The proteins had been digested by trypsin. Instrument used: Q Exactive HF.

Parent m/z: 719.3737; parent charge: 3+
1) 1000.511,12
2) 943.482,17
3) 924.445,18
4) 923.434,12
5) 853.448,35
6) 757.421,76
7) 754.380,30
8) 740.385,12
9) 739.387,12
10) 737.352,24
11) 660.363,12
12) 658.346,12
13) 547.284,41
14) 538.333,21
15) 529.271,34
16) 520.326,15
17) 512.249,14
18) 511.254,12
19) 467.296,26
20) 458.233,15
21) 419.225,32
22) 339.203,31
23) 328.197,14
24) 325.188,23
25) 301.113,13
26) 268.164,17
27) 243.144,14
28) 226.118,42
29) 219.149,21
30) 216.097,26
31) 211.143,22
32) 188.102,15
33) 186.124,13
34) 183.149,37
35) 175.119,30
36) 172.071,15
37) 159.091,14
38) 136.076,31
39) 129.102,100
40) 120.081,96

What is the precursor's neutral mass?
Multiplying (m/z − 1.00728) by 3 gives a neutral mass of 2155.099 Da.

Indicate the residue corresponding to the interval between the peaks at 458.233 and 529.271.
Subtraction gives 71.038, which matches the residue mass of alanine (A) (71.037).

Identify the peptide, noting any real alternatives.
NTNKAPQVFVNGEPLGAKANS (confident)

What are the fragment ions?
imm. F at 120.081, NG internal at 172.071, PL-CO internal at 183.149, a2 at 188.102, PL internal at 211.143, b2 at 216.097, PQ internal at 226.118, NK internal at 243.144, PLG internal at 268.164, NGE internal at 301.113, PQV internal at 325.188, GAKA internal at 328.197, PLGA internal at 339.203, y4 at 419.225, b4 at 458.233, PLGAK internal at 467.296, b5-H2O at 511.254, b5-NH3 at 512.249, b5 at 529.271, PLGAKA internal at 538.333, y6 at 547.284, y7 at 660.363, b7-NH3 at 737.352, y8-NH3 at 740.385, b7 at 754.380, y8 at 757.421, b8 at 853.448, y10 at 943.482, b9 at 1000.511